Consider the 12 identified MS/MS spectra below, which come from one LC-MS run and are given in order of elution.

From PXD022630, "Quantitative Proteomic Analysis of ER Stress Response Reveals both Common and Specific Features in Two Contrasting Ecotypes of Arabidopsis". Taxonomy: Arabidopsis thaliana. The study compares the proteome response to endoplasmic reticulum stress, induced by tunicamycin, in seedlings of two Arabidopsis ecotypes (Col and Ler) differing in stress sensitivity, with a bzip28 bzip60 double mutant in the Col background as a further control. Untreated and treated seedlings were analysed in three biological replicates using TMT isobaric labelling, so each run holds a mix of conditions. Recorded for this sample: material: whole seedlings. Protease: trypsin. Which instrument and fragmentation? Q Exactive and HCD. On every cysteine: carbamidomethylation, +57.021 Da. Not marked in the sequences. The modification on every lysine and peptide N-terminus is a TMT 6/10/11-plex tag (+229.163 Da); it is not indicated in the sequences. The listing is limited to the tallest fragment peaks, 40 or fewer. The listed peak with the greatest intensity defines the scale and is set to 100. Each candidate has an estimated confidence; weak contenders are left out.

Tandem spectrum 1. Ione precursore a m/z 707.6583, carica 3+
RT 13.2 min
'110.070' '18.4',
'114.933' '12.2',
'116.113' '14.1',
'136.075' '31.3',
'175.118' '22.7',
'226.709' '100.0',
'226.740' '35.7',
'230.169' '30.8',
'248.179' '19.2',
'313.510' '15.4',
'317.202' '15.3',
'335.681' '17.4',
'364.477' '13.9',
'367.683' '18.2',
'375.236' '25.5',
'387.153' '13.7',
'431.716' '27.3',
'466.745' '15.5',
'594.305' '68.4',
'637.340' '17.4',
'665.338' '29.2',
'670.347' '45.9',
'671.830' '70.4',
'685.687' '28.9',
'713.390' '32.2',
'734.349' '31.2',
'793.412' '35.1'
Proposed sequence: SYNAQSASDAYPM(+15.99)DISR (90%)
Mass error: -7.2 ppm
What each peak is:
* 136.08 = Imm-Y
* 175.12 = y1
* 230.17 = tag ion
* 317.20 = b1
* 335.68 = y6-CH4SO++
* 367.68 = y6++
* 375.24 = y3
* 594.31 = b3
* 665.34 = b4
* 670.35 = y6-CH4SO
* 734.35 = y6
* 793.41 = b5

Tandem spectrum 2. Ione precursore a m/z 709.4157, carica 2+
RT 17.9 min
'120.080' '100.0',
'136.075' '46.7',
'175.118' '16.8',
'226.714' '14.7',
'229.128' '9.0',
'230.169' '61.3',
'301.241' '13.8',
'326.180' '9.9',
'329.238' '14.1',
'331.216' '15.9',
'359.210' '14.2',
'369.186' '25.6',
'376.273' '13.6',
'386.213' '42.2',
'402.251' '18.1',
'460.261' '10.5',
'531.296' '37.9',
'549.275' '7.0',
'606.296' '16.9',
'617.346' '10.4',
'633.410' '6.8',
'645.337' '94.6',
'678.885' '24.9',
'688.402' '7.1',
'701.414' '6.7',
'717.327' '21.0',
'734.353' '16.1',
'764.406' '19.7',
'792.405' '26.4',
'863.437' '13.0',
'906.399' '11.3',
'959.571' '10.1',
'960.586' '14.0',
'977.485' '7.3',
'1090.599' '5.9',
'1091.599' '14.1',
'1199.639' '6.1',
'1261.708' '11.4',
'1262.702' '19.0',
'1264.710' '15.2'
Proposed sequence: ETPEVSGLK (90%)
Mass error: -4.3 ppm
What each peak is:
* 230.17 = tag ion
* 331.22 = a1
* 359.21 = b1
* 376.27 = y1
* 460.26 = b2
* 633.41 = y4

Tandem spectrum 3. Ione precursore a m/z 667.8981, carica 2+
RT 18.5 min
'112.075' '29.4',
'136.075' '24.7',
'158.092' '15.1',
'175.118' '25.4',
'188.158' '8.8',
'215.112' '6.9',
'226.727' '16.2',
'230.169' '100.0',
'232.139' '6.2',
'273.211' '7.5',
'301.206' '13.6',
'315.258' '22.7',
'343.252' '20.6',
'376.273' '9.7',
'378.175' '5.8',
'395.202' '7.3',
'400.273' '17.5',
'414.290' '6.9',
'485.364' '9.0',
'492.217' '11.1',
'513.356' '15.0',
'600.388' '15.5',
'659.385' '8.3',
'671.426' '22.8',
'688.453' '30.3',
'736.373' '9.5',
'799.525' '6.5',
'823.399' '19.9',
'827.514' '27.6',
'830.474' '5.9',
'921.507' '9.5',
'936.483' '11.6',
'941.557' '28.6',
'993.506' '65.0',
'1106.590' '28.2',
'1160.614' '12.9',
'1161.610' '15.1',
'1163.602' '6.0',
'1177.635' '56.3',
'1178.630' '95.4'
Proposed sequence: AISSLEEK (90%)
Mass error: -3.2 ppm
What each peak is:
* 230.17 = tag ion
* 273.21 = a1
* 301.21 = b1
* 376.27 = y1
* 414.29 = b2
* 659.39 = precursor-NH3++
* 830.47 = b6
* 921.51 = y6

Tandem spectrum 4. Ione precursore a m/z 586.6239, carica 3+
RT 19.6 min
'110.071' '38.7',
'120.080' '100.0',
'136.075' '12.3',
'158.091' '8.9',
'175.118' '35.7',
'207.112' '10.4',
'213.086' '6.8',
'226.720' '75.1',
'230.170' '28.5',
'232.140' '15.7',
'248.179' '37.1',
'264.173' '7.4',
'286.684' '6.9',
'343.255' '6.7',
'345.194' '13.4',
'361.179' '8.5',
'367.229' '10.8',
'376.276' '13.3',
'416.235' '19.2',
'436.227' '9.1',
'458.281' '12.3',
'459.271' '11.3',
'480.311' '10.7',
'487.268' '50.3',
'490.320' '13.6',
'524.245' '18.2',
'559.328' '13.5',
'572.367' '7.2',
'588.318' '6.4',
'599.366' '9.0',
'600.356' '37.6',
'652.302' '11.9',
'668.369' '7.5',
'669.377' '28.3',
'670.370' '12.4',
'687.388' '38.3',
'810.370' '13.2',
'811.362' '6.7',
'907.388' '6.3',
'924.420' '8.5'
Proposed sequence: DAALSFNGTQYEGR (99%)
Mass error: -4.8 ppm
What each peak is:
* 120.08 = Imm-F
* 136.08 = Imm-Y
* 158.09 = y1-NH3
* 175.12 = y1
* 230.17 = tag ion
* 232.14 = y2
* 345.19 = b1
* 361.18 = y3
* 416.24 = b2
* 459.27 = a3
* 487.27 = b3
* 524.25 = y4
* 600.36 = b4
* 652.30 = y5
* 669.38 = b5-H2O
* 670.37 = b5-H2O M+1
* 687.39 = b5
* 810.37 = y7
* 811.36 = y7 M+1
* 907.39 = y8-NH3
* 924.42 = y8

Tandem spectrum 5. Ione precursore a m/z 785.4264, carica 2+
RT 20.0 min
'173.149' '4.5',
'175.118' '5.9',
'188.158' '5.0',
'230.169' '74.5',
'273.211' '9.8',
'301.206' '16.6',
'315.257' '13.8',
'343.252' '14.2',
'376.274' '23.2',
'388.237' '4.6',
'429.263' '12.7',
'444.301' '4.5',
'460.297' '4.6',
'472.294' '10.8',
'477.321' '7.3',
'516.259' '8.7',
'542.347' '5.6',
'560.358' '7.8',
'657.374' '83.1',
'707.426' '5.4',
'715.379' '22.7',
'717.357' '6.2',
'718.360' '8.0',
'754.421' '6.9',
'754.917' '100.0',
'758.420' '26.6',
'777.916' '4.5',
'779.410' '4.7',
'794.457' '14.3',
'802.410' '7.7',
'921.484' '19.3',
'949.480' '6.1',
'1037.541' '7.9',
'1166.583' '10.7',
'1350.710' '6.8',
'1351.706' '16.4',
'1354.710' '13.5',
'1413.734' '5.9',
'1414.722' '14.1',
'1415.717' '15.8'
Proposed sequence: ASVDDFSSGVK (90%)
Mass error: -4.4 ppm
What each peak is:
* 230.17 = tag ion
* 273.21 = a1
* 301.21 = b1
* 376.27 = y1
* 388.24 = b2
* 717.36 = b5

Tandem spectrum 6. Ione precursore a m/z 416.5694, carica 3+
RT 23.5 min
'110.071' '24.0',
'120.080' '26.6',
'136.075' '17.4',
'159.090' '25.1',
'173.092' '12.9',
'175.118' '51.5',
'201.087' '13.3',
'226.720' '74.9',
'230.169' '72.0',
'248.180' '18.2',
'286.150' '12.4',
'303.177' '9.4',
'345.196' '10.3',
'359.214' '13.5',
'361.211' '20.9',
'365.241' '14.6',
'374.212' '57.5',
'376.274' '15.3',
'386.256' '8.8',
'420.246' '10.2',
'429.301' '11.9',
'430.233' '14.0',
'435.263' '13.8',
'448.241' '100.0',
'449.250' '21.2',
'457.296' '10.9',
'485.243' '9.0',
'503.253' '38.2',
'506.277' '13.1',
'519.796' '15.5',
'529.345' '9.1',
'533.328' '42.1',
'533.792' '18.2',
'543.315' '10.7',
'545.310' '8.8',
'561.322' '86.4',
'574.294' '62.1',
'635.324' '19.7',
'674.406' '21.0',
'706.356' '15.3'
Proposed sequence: MSLLAEAQR (99%)
Mass error: -3.4 ppm
What each peak is:
* 173.09 = int(AE-CO)
* 175.12 = y1
* 201.09 = int(AE)
* 230.17 = tag ion
* 286.15 = y2-NH3
* 303.18 = y2
* 361.21 = b1
* 374.21 = y3
* 420.25 = a2
* 430.23 = b2-H2O
* 448.24 = b2
* 449.25 = b2 M+1
* 485.24 = y4-H2O
* 503.25 = y4
* 533.33 = a3
* 543.32 = b3-H2O
* 561.32 = b3
* 574.29 = y5
* 674.41 = b4

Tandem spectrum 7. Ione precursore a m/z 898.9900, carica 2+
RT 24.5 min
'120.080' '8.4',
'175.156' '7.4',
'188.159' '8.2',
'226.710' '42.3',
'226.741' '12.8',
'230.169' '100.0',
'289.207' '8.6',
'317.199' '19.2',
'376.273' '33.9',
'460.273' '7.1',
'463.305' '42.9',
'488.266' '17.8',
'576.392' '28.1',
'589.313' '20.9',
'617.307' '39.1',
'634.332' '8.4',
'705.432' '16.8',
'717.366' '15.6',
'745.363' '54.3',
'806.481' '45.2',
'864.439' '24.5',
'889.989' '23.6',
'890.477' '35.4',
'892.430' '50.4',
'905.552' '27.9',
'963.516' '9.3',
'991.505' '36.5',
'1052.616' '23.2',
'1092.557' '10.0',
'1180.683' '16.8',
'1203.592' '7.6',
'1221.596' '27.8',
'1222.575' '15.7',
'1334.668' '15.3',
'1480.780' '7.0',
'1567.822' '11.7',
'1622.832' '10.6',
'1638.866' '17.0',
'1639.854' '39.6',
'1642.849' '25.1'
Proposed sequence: SGNEQFVTELSK (99%)
Mass error: -3.7 ppm
What each peak is:
* 120.08 = Imm-F
* 230.17 = tag ion
* 289.21 = a1
* 317.20 = b1
* 376.27 = y1
* 460.27 = a3
* 463.31 = y2
* 488.27 = b3
* 576.39 = y3
* 589.31 = a4
* 617.31 = b4
* 705.43 = y4
* 717.37 = a5
* 745.36 = b5
* 806.48 = y5
* 864.44 = a6
* 889.99 = precursor-H2O++
* 890.48 = precursor-NH3++
* 892.43 = b6
* 905.55 = y6
* 963.52 = a7
* 991.51 = b7
* 1052.62 = y7
* 1092.56 = b8
* 1180.68 = y8
* 1203.59 = b9-H2O
* 1221.60 = b9
* 1334.67 = b10
* 1480.78 = y11

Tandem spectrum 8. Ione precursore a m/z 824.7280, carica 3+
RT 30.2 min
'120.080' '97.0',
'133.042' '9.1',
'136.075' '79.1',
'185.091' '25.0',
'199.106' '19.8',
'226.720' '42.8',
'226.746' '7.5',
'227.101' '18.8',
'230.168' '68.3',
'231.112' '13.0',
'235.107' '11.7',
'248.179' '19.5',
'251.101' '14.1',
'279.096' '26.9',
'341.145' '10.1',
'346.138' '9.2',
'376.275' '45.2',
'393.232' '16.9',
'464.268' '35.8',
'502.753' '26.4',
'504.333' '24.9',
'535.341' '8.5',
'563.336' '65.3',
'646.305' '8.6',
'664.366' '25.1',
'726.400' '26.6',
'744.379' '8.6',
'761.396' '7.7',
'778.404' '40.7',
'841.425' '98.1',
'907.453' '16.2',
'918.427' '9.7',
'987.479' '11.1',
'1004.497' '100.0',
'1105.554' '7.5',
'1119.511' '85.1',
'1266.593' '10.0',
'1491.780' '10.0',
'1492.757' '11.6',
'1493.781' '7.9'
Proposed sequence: YAVYDYDFTTPENCQK (99%)
Mass error: -4.0 ppm
What each peak is:
* 120.08 = Imm-F
* 133.04 = Imm-C(cam)
* 136.08 = Imm-Y
* 199.11 = int(TP)
* 227.10 = int(PE)
* 230.17 = tag ion
* 251.10 = int(YD-CO)
* 279.10 = int(YD)
* 341.15 = int(PEN)
* 376.28 = y1
* 393.23 = b1
* 464.27 = b2
* 502.75 = y6++
* 504.33 = y2
* 535.34 = a3
* 563.34 = b3
* 664.37 = y3
* 726.40 = b4
* 778.40 = y4
* 841.43 = b5
* 907.45 = y5
* 987.48 = y6-NH3
* 1004.50 = b6
* 1105.55 = y7
* 1119.51 = b7
* 1266.59 = b8

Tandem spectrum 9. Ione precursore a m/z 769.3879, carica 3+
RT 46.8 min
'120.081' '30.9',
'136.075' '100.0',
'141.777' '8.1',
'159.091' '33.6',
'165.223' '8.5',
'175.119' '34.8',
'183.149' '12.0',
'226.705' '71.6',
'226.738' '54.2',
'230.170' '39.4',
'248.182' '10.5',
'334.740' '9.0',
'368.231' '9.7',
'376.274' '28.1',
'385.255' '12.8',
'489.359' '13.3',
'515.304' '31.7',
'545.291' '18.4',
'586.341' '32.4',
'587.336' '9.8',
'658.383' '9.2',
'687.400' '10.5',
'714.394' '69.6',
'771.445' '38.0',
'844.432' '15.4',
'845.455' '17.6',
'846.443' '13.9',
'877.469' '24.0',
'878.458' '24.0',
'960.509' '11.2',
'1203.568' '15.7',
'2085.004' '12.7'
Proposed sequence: DVAAQYVQGWDWICPIR (99%)
Mass error: -4.2 ppm
What each peak is:
* 136.08 = Imm-Y
* 159.09 = Imm-W
* 175.12 = y1
* 230.17 = tag ion
* 368.23 = y3-NH3
* 385.26 = y3
* 515.30 = b3
* 545.29 = y4
* 586.34 = b4
* 587.34 = b4 M+1
* 658.38 = y5
* 714.39 = b5
* 844.43 = y6
* 877.47 = b6
* 878.46 = b6 M+1

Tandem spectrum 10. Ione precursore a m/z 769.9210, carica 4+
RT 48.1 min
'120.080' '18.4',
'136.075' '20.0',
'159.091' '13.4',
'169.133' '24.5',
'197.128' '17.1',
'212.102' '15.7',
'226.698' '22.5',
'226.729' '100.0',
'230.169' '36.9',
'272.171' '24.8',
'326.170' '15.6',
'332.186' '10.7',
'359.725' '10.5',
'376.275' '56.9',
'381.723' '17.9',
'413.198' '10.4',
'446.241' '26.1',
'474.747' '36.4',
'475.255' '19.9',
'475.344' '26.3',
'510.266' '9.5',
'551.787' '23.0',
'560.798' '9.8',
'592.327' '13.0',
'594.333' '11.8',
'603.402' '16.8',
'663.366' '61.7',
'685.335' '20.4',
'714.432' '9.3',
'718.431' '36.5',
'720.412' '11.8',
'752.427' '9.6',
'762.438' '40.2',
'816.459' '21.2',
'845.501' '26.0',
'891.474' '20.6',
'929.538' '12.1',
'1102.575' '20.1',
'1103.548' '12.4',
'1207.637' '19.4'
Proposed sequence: GASFAVEGATLLGAPVESMTLNQQVK (90%)
Mass error: -4.3 ppm
What each peak is:
* 120.08 = Imm-F
* 230.17 = tag ion
* 326.17 = int(PVE)
* 376.28 = y1
* 413.20 = int(PVES)
* 475.34 = y2
* 592.33 = b4
* 603.40 = y3
* 663.37 = b5
* 714.43 = y4-NH3
* 762.44 = b6
* 845.50 = y5
* 891.47 = b7
* 1102.58 = b10-H2O

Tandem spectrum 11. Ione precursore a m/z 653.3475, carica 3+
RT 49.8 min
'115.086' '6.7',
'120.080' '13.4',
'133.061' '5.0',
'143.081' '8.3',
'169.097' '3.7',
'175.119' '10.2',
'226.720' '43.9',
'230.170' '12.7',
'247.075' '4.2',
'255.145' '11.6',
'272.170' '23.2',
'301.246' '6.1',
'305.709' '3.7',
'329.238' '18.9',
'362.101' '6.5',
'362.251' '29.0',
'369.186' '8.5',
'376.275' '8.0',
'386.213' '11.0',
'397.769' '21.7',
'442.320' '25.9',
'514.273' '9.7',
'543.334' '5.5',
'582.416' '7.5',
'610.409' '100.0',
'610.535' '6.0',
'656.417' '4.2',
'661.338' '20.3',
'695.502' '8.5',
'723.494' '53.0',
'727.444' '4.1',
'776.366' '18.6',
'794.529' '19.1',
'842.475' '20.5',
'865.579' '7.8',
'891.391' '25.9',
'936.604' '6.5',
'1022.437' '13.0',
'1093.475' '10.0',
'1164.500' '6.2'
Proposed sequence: VLPALAAAMDDFQNPR (99%)
Mass error: -4.5 ppm
What each peak is:
* 115.09 = int(AA-CO)
* 120.08 = Imm-F
* 143.08 = int(AA)
* 169.10 = int(PA)
* 175.12 = y1
* 230.17 = tag ion
* 247.08 = int(MD)
* 255.15 = y2-NH3
* 272.17 = y2
* 301.25 = a1
* 329.24 = b1
* 362.10 = int(MDD)
* 369.19 = y3-NH3
* 386.21 = y3
* 442.32 = b2
* 514.27 = y4
* 582.42 = a4
* 610.41 = b4
* 661.34 = y5
* 695.50 = a5
* 723.49 = b5
* 776.37 = y6
* 794.53 = b6
* 865.58 = b7
* 891.39 = y7
* 936.60 = b8
* 1022.44 = y8
* 1093.48 = y9
* 1164.50 = y10

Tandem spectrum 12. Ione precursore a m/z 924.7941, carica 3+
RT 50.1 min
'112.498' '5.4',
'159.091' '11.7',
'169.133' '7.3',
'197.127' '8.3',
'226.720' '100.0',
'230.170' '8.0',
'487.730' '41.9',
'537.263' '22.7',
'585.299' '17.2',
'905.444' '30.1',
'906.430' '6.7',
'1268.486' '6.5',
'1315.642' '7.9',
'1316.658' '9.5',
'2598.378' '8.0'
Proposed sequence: SHMPYEVVWVPVVDPIEDFER (90%)
Mass error: -8.2 ppm
What each peak is:
* 159.09 = Imm-W
* 169.13 = int(VP-CO)
* 197.13 = int(VP)
* 230.17 = tag ion
* 487.73 = b6++
* 537.26 = b7++
* 585.30 = b3
* 905.44 = y7
* 1315.64 = y11
* 1316.66 = y11 M+1